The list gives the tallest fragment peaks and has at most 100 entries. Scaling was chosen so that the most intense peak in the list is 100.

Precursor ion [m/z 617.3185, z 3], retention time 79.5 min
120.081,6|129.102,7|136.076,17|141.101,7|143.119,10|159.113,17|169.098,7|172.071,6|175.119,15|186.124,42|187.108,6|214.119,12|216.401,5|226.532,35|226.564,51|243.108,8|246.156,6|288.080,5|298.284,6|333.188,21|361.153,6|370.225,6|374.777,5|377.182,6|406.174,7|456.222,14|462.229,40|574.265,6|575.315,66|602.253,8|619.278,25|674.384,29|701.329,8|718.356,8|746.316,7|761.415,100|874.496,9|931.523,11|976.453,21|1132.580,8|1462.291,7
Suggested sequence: NVQNYVSNGLSVIESAR, almost certain
Molecular formula: C78H128N24O28
Share of listed intensity explained: 75%
Bonds covered: 13 of 16
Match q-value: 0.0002
Source protein: Phospholipase (FOMPIDRAFT_1039435, S8ER13)
Order not fixed by the main ion series: N1-V2, Q3-N4, S7-N8
Marked peaks: imm. Y (136.076); int VS-CO (159.113); int VS-H2O (169.098); int NG (172.071); y1 (175.119); a2 (186.124); int VS (187.108); b2 (214.119); int QN (243.108); y2 (246.156); y3 (333.188); int NYV (377.182); int QNY (406.174); b4 (456.222); y4 (462.229); y5 (575.315); b5-NH3 (602.253); b5 (619.278); y6 (674.384); b6-NH3 (701.329); b6 (718.356); y7 (761.415); y8 (874.496); y9 (931.523); b9 (976.453); y11 (1132.580)

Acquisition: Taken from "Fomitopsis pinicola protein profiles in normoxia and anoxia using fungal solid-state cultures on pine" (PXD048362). The sample was sourced from Fomitopsis pinicola. Protein cleavage by trypsin. Data were collected on Orbitrap Exploris 480.